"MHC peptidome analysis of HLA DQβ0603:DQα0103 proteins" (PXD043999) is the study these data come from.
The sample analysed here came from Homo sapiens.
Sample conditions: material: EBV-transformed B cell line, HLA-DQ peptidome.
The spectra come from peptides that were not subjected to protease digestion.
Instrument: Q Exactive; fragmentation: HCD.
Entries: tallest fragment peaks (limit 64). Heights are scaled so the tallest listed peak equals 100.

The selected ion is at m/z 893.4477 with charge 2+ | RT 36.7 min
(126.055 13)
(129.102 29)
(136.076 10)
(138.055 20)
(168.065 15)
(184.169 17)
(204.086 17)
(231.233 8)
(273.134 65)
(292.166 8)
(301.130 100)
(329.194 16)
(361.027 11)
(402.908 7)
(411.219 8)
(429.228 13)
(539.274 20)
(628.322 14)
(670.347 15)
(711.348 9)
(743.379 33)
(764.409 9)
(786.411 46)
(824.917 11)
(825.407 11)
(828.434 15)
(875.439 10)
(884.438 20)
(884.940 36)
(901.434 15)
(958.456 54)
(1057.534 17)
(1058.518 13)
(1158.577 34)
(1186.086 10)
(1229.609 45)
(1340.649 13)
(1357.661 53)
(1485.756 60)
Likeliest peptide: HYKQATVGDINTERPG (near certain)
Monoisotopic mass: 1784.8806 Da
Precursor error: +0.2 ppm
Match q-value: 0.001
Residues the ladder does not order: I10-E13, R14-G16
Identified fragments: 329.194: y3, 786.411: y7, 901.434: y8, 958.456: y9, 1057.534: y10, 1158.577: y11, 1229.609: y12, 1357.661: y13, 1485.756: y14, 743.379: y14²⁺, 824.917: y15²⁺, 301.130: b2, 429.228: b3, 628.322: b5, 828.434: b7, 1340.649: y13-NH3, 670.347: y13-H2O²⁺, 411.219: b3-H2O, 539.274: b4-H2O, 711.348: b6-H2O, 273.134: a2, 884.438: precursor-H2O²⁺, 884.940: precursor-NH3²⁺, 292.166: internal YK, 136.076: imm Y